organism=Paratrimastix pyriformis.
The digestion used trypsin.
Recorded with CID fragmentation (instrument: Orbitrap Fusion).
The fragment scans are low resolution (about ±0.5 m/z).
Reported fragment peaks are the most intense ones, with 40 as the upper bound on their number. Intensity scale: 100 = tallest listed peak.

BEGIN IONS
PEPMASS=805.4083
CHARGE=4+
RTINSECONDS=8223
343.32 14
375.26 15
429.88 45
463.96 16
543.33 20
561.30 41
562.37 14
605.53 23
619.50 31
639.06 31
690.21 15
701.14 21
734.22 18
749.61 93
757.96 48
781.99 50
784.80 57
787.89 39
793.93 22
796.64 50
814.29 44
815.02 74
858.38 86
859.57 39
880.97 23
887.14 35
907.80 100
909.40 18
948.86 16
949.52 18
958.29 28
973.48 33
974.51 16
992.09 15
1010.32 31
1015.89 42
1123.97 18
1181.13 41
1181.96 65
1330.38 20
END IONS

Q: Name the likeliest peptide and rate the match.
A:
  [+229.1629]-IPEK[+229.1629]PDVYNLWTDDTDPAEWEAR | 99%

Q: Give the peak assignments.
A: 343.32 (b1), 375.26 (y3), 429.88 (y7^2), 463.96 (b4^2), 543.33 (y4-H2O), 561.30 (y4), 562.37 (y4 isotope), 619.50 (b7^2), 690.21 (y5), 701.14 (b8^2), 757.96 (b9^2), 796.64 (y13^2), 858.38 (y7), 859.57 (y7 isotope), 907.80 (b11^2), 949.52 (b12-NH3^2 or b12-H2O^2), 958.29 (b12^2), 973.48 (y8), 974.51 (y8 isotope), 1015.89 (b13^2), 1123.97 (b15^2), 1181.13 (b16^2)

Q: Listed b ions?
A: b1, b4, b7, b8, b9, b11, b12, b13, b15 and b16.

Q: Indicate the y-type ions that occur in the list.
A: y3, y4, y5, y7, y8 and y13.